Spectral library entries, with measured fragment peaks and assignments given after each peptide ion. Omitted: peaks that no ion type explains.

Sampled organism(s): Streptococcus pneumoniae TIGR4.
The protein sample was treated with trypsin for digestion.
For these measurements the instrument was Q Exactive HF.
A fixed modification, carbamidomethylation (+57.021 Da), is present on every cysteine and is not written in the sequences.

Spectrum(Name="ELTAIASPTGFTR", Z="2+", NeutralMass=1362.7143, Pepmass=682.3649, peaks=[(102.055, 3, "a1"), (145.097, 6, "int TA-28"), (157.133, 4, "int AI-28"), (173.092, 16, "int TA"), (175.120, 10, "y1"), (185.128, 5, "int AI"), (215.139, 40, "a2"), (225.123, 14, "b2-18"), (243.135, 19, "b2"), (268.167, 6, "int LTA-18"), (276.165, 3, "y2"), (286.176, 8, "int LTA"), (326.171, 33, "b3-18"), (344.181, 8, "b3"), (369.211, 6, "int IASP"), (387.225, 3, "a4"), (397.207, 32, "b4-18"), (415.217, 12, "b4"), (423.230, 2, "y3"), (463.233, 2, "y4-17"), (480.261, 5, "y4"), (504.247, 2, "int PTGFT"), (510.291, 3, "b5-18"), (581.311, 4, "y5"), (678.356, 39, "y6"), (747.391, 2, "y7-18"), (748.362, 3, "y7-17"), (765.386, 54, "y7"), (818.418, 6, "y8-18"), (836.427, 100, "y8"), (931.489, 2, "y9-18"), (949.516, 33, "y9"), (1020.536, 17, "y10"), (1121.591, 12, "y11")])
Match probability: 0.99

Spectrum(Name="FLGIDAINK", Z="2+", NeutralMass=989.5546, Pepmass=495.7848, peaks=[(84.081, 6, "Imm-K-17"), (86.097, 49, "Imm-L/I"), (120.081, 100, "Imm-F"), (129.102, 9, "y1-18"), (233.164, 52, "a2"), (261.158, 26, "b2"), (286.138, 9, "int GID"), (357.179, 17, "int GIDA"), (374.236, 5, "y3"), (445.279, 6, "y4"), (560.297, 7, "y5")])
Match probability: 0.99

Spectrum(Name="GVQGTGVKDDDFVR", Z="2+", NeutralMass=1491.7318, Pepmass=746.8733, peaks=[(129.102, 100, "a2"), (157.097, 22, "b2"), (158.095, 11, "y1-17"), (175.119, 44, "y1"), (186.087, 14, "int QG"), (285.152, 11, "b3"), (325.152, 9, "b4-17"), (421.254, 59, "y3"), (482.236, 7, "b6-18"), (483.215, 9, "b6-17"), (525.756, 7, "y9^2"), (536.281, 49, "y4"), (604.800, 17, "y11^2"), (651.312, 49, "y5"), (659.824, 19, "b13^2"), (660.320, 39, "y12-17^2"), (737.873, 7, "precursor-18^2"), (766.337, 36, "y6"), (894.432, 60, "y7"), (1050.530, 50, "y9"), (1151.557, 15, "y10"), (1208.594, 44, "y11"), (1319.644, 9, "y12-17")])
Match probability: 0.99

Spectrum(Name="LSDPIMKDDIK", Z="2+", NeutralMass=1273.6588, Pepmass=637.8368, peaks=[(129.102, 96, "y1-18"), (130.086, 56, "y1-17"), (147.113, 100, "y1"), (173.129, 39, "a2"), (201.124, 25, "b2"), (298.142, 30, "b3-18"), (316.149, 14, "b3"), (326.170, 18, "int DPI"), (342.183, 12, "int PIM"), (375.224, 29, "y3"), (413.203, 15, "b4"), (472.238, 18, "y4-18"), (480.261, 60, "y8^2"), (585.304, 12, "int PIMKD"), (618.344, 34, "y5"), (700.335, 72, "int PIMKDD"), (749.384, 84, "y6"), (862.477, 26, "y7"), (959.530, 61, "y8"), (1015.486, 15, "b9")])
Match probability: 0.99

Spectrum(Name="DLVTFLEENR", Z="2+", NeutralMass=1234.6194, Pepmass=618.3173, peaks=[(86.096, 34, "Imm-L/I"), (120.081, 11, "Imm-F"), (175.118, 16, "y1"), (201.123, 100, "a2"), (229.117, 58, "b2"), (249.121, 11, "int TF"), (328.188, 12, "b3"), (660.320, 32, "y5"), (807.391, 21, "y6"), (908.438, 45, "y7"), (1007.494, 10, "y8")])
Match probability: 0.99